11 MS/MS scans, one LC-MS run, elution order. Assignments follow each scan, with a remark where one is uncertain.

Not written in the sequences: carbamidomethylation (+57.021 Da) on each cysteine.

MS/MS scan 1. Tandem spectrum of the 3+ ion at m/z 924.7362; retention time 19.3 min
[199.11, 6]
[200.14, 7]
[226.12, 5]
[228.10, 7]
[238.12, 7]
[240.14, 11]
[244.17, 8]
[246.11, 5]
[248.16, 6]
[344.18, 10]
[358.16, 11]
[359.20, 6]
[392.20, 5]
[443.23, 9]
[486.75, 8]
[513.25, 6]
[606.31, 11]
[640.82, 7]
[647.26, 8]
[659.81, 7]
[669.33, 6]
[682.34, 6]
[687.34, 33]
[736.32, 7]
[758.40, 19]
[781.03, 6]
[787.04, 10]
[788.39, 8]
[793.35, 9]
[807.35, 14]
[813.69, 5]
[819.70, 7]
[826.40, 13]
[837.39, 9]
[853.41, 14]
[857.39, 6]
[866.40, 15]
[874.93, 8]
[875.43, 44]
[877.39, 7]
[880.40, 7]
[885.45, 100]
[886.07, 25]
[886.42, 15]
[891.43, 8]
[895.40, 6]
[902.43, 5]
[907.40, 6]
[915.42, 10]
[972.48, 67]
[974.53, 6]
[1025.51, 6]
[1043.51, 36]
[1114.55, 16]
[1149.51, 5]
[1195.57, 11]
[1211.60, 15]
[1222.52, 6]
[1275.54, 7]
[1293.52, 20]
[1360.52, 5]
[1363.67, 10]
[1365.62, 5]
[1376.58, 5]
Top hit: AKPAAQS[+79.9663]EEETATS[+79.9663]PAASPTPQSAER (about even); AKPAAQSEEET[+79.9663]ATS[+79.9663]PAASPTPQSAER (less likely); AKPAAQS[+79.9663]EEETAT[+79.9663]SPAASPTPQSAER (less likely)
Fragment annotation for the first candidate: y6 at 687.34, y6^2 at 344.18, y7 at 788.39, y8 at 885.45, y8^2 at 443.23, y9 at 972.48, y9^2 at 486.75, y10 at 1043.51, y11 at 1114.55, y12 at 1211.60, y12^2 at 606.31, b2 at 200.14, b11 at 1222.52, y6-H2O at 669.33, y10-H2O at 1025.51, y10-H2O^2 at 513.25, y13-H3PO4^2 at 640.82, b12-H3PO4 at 1195.57, b12-H2O at 1275.54, b13-H2O at 1376.58, b18-H3PO4^2 at 895.40, int PT at 199.11, int PQ at 226.12, int PAA at 240.14

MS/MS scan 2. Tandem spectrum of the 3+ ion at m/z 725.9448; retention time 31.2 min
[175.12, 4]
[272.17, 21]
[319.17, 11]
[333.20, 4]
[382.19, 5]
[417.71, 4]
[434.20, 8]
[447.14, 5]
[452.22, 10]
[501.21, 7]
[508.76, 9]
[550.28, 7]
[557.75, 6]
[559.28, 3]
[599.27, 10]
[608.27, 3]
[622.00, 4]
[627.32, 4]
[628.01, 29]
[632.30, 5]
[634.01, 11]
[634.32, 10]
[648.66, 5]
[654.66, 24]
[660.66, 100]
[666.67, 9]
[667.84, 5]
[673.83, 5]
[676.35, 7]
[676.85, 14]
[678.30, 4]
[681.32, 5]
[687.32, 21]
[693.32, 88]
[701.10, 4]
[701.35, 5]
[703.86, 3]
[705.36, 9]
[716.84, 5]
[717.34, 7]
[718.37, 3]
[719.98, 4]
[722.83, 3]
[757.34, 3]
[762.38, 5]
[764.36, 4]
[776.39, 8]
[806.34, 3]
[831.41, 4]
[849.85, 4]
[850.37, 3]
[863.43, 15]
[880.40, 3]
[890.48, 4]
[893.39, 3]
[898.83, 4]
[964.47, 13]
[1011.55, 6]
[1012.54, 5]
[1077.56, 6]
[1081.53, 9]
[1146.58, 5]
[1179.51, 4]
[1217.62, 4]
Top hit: ESYSDSM[+15.9949]HS[+79.9663]YEEFSEPR (about even); ESYSDS[+79.9663]M[+15.9949]HSYEEFSEPR (less likely); ESYS[+79.9663]DSM[+15.9949]HSYEEFSEPR (less likely)
Fragment annotation for the first candidate: y1 at 175.12, y2 at 272.17, y6 at 764.36, y14^2 at 898.83, y14-H3PO4^2 at 849.85

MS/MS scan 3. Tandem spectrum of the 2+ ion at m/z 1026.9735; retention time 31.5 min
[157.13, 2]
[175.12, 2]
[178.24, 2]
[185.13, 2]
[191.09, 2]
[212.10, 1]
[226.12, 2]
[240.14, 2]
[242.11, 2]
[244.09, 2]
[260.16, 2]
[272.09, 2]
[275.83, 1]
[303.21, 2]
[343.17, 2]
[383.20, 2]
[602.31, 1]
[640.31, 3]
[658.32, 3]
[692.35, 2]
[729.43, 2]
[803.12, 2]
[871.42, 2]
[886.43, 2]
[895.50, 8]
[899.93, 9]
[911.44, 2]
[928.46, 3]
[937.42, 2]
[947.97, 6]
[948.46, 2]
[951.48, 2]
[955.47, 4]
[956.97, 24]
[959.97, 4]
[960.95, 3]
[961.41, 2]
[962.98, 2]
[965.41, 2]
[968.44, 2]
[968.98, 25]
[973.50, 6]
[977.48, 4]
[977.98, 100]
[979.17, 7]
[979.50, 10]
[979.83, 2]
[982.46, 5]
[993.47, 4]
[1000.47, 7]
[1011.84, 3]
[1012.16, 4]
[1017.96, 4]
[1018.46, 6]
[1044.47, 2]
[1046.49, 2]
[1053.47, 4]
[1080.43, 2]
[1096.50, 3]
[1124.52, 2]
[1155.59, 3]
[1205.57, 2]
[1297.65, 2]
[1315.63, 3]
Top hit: RGES[+79.9663]LDNLDSQRPGSWR (highly likely)
Fragment annotation: y1 at 175.12, y5 at 602.31, y8 at 973.50, y11 at 1315.63, y11^2 at 658.32, b3 at 343.17, b8 at 965.41, b9 at 1080.43, y8-H2O at 955.47, y11-H2O at 1297.65, y15-H3PO4^2 at 871.42, y16-H3PO4^2 at 899.93, b6-H3PO4 at 640.31, b9-H3PO4 at 982.46, p-H3PO4^2 at 977.98, p-H2O^2 at 1017.96, p-NH3^2 at 1018.46, int PGS at 242.11

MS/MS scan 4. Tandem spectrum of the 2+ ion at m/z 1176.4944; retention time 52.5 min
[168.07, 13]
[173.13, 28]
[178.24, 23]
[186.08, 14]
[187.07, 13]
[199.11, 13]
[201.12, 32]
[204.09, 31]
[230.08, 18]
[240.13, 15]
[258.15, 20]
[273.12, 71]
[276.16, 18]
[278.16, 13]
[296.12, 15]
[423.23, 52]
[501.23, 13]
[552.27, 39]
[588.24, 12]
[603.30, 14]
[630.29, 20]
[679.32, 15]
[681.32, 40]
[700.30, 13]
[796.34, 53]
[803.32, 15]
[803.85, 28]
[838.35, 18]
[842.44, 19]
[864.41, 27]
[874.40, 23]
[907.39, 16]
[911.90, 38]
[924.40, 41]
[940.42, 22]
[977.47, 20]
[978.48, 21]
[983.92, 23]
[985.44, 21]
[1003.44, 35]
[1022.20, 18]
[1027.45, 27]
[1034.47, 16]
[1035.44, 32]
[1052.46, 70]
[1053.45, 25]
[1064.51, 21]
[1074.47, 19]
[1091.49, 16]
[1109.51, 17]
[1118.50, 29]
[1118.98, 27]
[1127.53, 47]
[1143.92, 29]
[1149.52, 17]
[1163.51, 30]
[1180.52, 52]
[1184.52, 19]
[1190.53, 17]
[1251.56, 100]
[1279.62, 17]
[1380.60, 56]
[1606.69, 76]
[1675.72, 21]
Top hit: SLSSGFS[+79.9663]PEEAQQQDEEFEK (highly likely)
Fragment annotation: y2 at 276.16, y3 at 423.23, y4 at 552.27, y5 at 681.32, y6 at 796.34, y7 at 924.40, y8 at 1052.46, y9 at 1180.52, y10 at 1251.56, y11 at 1380.60, y13 at 1606.69, y13^2 at 803.85, b2 at 201.12, y2-H2O at 258.15, y7-NH3 at 907.39, y8-H2O at 1034.47, y8-NH3 at 1035.44, y9-NH3 at 1163.51, y14-H3PO4 at 1675.72, y14-H3PO4^2 at 838.35, y15-H3PO4^2 at 911.90, y16-H3PO4^2 at 940.42, y17-H3PO4^2 at 983.92, y18-H3PO4^2 at 1027.45, b9-H3PO4 at 874.40, b10-H3PO4 at 1003.44, b11-H3PO4 at 1074.47, a2 at 173.13

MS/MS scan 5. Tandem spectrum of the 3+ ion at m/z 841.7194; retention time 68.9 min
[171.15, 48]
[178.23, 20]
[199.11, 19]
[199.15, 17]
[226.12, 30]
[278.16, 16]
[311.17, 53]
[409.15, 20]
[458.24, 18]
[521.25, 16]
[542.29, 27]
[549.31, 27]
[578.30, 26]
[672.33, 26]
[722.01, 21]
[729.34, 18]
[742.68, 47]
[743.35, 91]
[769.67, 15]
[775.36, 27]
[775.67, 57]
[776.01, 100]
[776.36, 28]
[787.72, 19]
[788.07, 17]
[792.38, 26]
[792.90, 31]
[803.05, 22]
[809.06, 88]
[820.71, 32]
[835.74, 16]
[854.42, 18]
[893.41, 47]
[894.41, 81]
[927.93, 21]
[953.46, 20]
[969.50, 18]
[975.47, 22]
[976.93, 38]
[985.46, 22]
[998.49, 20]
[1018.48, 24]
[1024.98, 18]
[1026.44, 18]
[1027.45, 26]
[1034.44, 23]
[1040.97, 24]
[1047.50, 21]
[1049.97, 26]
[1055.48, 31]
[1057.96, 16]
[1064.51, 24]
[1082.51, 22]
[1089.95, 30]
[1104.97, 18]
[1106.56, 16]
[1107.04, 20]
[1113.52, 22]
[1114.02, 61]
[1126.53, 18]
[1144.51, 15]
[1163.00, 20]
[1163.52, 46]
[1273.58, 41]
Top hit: VVKEDGVMS[+79.9663]PEKTM[+15.9949]DIFNEMK (highly likely)
Fragment annotation: y2 at 278.16, y4 at 521.25, y9 at 1144.51, y16^2 at 976.93, y17^2 at 1034.44, y19^2 at 1163.00, y19^3 at 775.67, b2 at 199.15, y8-NH3 at 1026.44, y16-H3PO4^2 at 927.93, y17-H3PO4^2 at 985.46, y18-H2O^2 at 1089.95, y19-H3PO4^2 at 1114.02, b18-H2O^2 at 1049.97, a2 at 171.15, p-H3PO4^3 at 809.06, y19^3+i at 776.01, y19^2+i at 1163.52

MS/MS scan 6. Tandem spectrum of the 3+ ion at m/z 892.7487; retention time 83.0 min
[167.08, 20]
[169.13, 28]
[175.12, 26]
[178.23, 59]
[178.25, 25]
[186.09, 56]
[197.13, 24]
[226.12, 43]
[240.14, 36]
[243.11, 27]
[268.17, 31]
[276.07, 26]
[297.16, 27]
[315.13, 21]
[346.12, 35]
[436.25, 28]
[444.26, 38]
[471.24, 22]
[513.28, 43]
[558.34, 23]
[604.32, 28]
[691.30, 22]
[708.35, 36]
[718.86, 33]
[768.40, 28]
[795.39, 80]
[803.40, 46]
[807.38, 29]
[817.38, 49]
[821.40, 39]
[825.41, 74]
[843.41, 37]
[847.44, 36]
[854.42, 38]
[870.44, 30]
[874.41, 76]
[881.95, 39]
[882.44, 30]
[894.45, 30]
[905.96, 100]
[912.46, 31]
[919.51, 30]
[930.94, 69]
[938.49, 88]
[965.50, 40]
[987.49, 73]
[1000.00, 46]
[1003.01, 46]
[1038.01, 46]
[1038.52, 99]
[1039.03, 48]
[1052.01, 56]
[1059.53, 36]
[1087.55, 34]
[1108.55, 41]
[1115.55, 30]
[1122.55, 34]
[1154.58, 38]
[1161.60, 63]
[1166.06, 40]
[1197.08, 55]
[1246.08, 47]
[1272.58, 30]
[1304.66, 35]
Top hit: GQCDLELINVCNENSLFKS[+79.9663]LSR (about even); GQCDLELINVCNENSLFKSLS[+79.9663]R (less likely)
Fragment annotation for the first candidate: y1 at 175.12, y13^2 at 817.38, y14^2 at 874.41, y15^2 at 930.94, y16^2 at 987.49, y17^2 at 1052.01, y18^2 at 1108.55, y19^2 at 1166.06, y20^2 at 1246.08, b2 at 186.09, b3 at 346.12, y4-H3PO4 at 444.26, y7-H2O at 912.46, y12-H3PO4^2 at 718.86, y13-H3PO4^2 at 768.40, y14-H3PO4^2 at 825.41, y15-H3PO4^2 at 881.95, y16-H3PO4^2 at 938.49, y17-H3PO4^2 at 1003.01, y20-H3PO4^2 at 1197.08

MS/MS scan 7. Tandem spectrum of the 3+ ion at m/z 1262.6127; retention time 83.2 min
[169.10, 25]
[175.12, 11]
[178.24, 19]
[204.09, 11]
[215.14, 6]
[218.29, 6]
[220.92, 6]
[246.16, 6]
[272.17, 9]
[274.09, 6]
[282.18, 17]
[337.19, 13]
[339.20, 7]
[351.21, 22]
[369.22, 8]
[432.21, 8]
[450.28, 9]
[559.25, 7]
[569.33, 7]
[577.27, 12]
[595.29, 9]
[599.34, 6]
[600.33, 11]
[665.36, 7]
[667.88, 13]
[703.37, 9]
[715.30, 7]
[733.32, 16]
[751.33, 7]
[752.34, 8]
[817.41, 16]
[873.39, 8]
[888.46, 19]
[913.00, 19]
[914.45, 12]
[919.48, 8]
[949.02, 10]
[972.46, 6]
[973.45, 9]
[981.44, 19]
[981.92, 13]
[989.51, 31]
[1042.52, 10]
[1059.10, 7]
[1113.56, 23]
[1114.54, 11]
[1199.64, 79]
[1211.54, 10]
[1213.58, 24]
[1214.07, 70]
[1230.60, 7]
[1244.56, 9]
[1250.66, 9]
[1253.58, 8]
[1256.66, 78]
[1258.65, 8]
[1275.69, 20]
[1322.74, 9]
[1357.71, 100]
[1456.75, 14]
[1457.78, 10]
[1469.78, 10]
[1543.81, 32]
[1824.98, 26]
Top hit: TTAGTYSS[+79.9663]PPPASYSTLQAPALSVTGPITANSEQIAR (about even); TTAGTYS[+79.9663]SPPPASYSTLQAPALSVTGPITANSEQIAR (less likely); TTAGTYSSPPPAS[+79.9663]YSTLQAPALSVTGPITANSEQIAR (less likely); TTAGTYSSPPPASYS[+79.9663]TLQAPALSVTGPITANSEQIAR (less likely)
Fragment annotation for the first candidate: y1 at 175.12, y2 at 246.16, y6 at 703.37, y7 at 817.41, y8 at 888.46, y9 at 989.51, y11 at 1199.64, y11^2 at 600.33, y12 at 1256.66, y13 at 1357.71, y14 at 1456.75, y15 at 1543.81, y18 at 1824.98, y18^2 at 913.00, b5 at 432.21, y9-NH3 at 972.46, b6-H2O at 577.27, b8-H3PO4 at 751.33, int PA at 169.10, int TL at 215.14, int PAL at 282.18, int PALS at 369.22, int PALSVT at 569.33

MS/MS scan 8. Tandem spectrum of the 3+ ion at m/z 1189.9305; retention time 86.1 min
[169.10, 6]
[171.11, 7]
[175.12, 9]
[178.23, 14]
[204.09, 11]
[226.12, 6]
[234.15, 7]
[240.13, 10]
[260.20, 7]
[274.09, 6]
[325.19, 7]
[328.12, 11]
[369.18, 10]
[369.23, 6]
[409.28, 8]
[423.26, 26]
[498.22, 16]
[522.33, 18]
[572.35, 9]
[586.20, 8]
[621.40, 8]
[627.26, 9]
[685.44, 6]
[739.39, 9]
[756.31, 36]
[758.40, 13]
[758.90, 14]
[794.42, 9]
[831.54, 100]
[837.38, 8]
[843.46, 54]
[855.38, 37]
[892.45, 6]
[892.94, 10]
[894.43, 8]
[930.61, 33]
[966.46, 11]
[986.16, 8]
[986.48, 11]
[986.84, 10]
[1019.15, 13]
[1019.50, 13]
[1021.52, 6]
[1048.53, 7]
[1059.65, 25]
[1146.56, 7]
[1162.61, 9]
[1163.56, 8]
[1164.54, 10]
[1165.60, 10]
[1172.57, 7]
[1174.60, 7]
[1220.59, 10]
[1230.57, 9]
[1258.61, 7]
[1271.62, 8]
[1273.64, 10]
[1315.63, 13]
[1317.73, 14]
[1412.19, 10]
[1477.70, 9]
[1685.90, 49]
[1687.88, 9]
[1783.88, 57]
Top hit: [+42.0106]-EGYSEEASLLRHLEKVAS[+79.9663]EEEEVPLVVYLK (more likely than not)
Fragment annotation: y2 at 260.20, y3 at 423.26, y4 at 522.33, y5 at 621.40, y7 at 831.54, y8 at 930.61, y9 at 1059.65, y11 at 1317.73, y15 at 1783.88, y15^2 at 892.45, b15^2 at 892.94, y13-H3PO4^2 at 758.40, y15-H3PO4 at 1685.90, y15-H3PO4^2 at 843.46, int VA at 171.11, int VPLV at 409.28, int PLVVY at 572.35, y13-H3PO4^2+i at 758.90

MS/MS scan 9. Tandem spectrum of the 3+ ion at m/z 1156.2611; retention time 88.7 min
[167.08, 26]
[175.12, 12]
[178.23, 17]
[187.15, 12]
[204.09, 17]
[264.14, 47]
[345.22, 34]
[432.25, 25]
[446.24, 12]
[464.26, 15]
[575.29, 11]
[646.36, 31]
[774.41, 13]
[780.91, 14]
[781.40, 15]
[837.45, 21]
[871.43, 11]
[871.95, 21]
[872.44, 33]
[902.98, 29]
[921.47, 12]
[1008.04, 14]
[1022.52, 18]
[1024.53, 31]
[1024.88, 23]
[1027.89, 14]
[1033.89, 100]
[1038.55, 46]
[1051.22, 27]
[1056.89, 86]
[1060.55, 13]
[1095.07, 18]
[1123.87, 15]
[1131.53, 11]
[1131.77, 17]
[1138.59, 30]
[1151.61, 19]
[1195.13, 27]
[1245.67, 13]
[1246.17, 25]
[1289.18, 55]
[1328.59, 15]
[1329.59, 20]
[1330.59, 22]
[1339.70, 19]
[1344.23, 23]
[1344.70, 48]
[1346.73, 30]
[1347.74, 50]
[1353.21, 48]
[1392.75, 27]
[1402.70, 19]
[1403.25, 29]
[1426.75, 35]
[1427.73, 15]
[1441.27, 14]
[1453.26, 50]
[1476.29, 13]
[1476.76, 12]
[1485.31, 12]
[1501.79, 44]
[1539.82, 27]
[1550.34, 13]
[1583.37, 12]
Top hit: VTS[+79.9663]PPTVQSTISSSPIHQLSSTIGTYATLSPTK (more likely than not); VT[+79.9663]SPPTVQSTISSSPIHQLSSTIGTYATLSPTK (less likely)
Fragment annotation for the first candidate: y3 at 345.22, y4 at 432.25, y10 at 1038.55, y11 at 1151.61, y13 at 1339.70, y14 at 1426.75, y15 at 1539.82, y17^2 at 902.98, y19^2 at 1008.04, y21^2 at 1095.07, y22^2 at 1138.59, y23^2 at 1195.13, y24^2 at 1245.67, y25^2 at 1289.18, y26^2 at 1353.21, y28^2 at 1453.26, y29^2 at 1501.79, y30^2 at 1550.34, y30^3 at 1033.89, y26-NH3^2 at 1344.70, b5-H3PO4 at 464.26, y24^2+i at 1246.17

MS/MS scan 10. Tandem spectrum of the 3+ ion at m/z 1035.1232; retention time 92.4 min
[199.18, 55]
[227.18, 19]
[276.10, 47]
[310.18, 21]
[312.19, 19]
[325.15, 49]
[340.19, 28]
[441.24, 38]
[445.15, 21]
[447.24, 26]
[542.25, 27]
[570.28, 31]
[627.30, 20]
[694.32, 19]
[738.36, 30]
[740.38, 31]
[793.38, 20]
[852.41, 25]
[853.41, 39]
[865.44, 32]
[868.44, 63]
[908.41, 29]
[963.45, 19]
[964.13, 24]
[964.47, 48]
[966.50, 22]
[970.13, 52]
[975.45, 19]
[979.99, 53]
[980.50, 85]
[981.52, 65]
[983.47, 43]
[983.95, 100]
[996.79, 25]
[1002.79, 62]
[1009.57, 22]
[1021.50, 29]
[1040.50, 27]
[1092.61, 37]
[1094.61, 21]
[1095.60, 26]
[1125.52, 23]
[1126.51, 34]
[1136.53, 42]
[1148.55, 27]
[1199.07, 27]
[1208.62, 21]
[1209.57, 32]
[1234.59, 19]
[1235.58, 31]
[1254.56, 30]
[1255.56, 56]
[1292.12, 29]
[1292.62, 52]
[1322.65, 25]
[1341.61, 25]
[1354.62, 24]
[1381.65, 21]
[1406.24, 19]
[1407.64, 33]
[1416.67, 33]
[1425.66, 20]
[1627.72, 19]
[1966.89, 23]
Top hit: S[+79.9663]PGTPAGEGSGS[+79.9663]PPKWQIGEQEFEALMR (about even); S[+79.9663]PGTPAGEGS[+79.9663]GSPPKWQIGEQEFEALMR (less likely)
Fragment annotation for the first candidate: y10 at 1209.57, y11 at 1322.65, y16^2 at 979.99, y19-H2O^2 at 1126.51, y24-H3PO4^2 at 1292.12, b4-H3PO4 at 325.15, y16^2+i at 980.50, y24-H3PO4^2+i at 1292.62

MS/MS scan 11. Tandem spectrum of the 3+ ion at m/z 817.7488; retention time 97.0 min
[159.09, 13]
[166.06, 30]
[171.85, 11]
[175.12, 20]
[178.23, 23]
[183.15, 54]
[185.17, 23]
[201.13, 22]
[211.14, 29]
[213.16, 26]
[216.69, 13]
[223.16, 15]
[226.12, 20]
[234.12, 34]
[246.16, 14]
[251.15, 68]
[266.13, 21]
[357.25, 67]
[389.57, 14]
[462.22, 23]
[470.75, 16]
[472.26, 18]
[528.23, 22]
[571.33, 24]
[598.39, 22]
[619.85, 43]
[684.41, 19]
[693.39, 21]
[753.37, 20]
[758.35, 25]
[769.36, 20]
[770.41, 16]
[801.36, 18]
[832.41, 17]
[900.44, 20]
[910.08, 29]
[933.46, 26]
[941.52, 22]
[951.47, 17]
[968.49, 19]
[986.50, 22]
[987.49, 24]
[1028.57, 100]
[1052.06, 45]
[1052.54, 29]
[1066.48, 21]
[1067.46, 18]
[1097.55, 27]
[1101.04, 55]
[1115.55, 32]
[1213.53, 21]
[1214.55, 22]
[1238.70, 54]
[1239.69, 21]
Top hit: VIST[+79.9663]PPT[+79.9663]PIFPISDDIGAIPIK (about even); VIS[+79.9663]T[+79.9663]PPTPIFPISDDIGAIPIK (less likely); VIS[+79.9663]TPPT[+79.9663]PIFPISDDIGAIPIK (less likely)
Fragment annotation for the first candidate: y3 at 357.25, y6 at 598.39, y9 at 941.52, y10 at 1028.57, y11^2 at 571.33, y12 at 1238.70, y12^2 at 619.85, y13^2 at 693.39, b2 at 213.16, b9 at 1066.48, b10 at 1213.53, b7-H3PO4 at 758.35, b9-H3PO4 at 968.49, b10-H3PO4 at 1115.55, a2 at 185.17, int PISDD at 528.23

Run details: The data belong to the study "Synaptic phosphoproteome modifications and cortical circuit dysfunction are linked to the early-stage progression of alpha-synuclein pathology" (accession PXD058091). In terms of species, the sample is from Mus musculus. Digest: trypsin. MS instrument: Orbitrap Fusion Lumos | fragmentation: HCD.